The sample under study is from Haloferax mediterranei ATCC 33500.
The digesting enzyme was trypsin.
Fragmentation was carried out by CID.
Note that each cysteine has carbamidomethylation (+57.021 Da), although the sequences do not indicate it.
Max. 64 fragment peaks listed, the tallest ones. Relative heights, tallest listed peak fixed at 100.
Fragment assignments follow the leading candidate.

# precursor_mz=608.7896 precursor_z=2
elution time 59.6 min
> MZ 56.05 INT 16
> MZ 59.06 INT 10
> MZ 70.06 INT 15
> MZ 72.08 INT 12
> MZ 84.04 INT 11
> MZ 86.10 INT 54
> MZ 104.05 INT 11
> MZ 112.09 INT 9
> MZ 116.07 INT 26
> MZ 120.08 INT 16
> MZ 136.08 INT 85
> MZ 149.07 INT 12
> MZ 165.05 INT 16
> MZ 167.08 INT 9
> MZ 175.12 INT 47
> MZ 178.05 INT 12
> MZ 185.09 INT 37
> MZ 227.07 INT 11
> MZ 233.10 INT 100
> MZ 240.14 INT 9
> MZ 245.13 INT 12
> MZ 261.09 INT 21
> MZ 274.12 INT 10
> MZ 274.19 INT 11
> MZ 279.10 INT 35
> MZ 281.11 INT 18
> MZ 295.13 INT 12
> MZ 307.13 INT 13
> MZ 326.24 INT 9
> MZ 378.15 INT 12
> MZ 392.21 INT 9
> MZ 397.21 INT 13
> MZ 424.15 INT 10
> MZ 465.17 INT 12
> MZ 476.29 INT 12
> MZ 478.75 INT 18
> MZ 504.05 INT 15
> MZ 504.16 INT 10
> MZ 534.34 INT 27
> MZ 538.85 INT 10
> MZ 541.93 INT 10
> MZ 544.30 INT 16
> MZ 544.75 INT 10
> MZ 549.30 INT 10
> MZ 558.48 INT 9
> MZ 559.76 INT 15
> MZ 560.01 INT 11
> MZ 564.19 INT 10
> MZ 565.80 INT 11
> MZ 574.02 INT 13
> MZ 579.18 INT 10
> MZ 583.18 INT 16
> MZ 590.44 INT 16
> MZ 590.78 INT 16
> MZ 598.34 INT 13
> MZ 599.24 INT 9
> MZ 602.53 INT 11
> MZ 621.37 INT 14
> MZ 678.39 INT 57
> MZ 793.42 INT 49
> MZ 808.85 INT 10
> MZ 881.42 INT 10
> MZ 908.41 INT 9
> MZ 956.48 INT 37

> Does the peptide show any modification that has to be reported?
No reportable modification.

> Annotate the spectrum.
- immonium V, 72.08
- immonium L/I, 86.10
- immonium M, 104.05
- immonium R-NH3, 112.09
- immonium F, 120.08
- immonium Y, 136.08
- y1, 175.12
- a2, 233.10
- b2, 261.09
- y2, 274.19
- internal-YD, 279.10
- y7²⁺, 397.21
- b3, 424.15
- y8²⁺, 478.75
- y4, 534.34
- y5, 621.37
- y6, 678.39
- y7, 793.42
- y8, 956.48

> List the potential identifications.
EMYDGSFIVR
Assignment confidence: 0.99

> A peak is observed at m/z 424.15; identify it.
Peak at m/z 424.15, assigned b3: the first 3 residues (EMY), charge 1+.